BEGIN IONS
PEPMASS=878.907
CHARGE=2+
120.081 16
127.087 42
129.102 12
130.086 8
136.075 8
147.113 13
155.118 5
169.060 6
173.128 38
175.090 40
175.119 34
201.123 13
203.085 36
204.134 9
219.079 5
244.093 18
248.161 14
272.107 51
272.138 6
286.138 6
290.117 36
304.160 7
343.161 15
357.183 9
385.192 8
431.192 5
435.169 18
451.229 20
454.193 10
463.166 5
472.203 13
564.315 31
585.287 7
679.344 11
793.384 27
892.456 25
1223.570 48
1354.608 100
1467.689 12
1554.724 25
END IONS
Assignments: 175.119 -> y1 | 304.160 -> y2 | 451.229 -> y3 | 564.315 -> y4 | 679.344 -> y5 | 793.384 -> y6 | 892.456 -> y7 | 1223.570 -> y10 | 1354.608 -> y11 | 1467.689 -> y12 | 1554.724 -> y13 | 203.085 -> b2 | 290.117 -> b3 | 272.107 -> b3-H2O | 385.192 -> b4-H2O | 175.090 -> a2 | 173.128 -> internal-SI-CO | 201.123 -> internal-SI | 219.079 -> internal-MS | 343.161 -> internal-NDI | 431.192 -> internal-N(-17.03)SFV | 463.166 -> internal-MN(-17.03)SF | 120.081 -> F immonium
Candidate: AMSIMN(-17.03)SFVNDIFER (confidence 0.70); or other (confidence 0.30)
Measured neutral mass: 1755.799 Da

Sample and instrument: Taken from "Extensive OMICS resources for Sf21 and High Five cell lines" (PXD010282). Species in the dataset: Spodoptera frugiperda and Trichoplusia ni. The enzyme used for digestion was trypsin. Peaks come from MaxQuant's processed lists, in which most multiply charged fragments are given as 1+.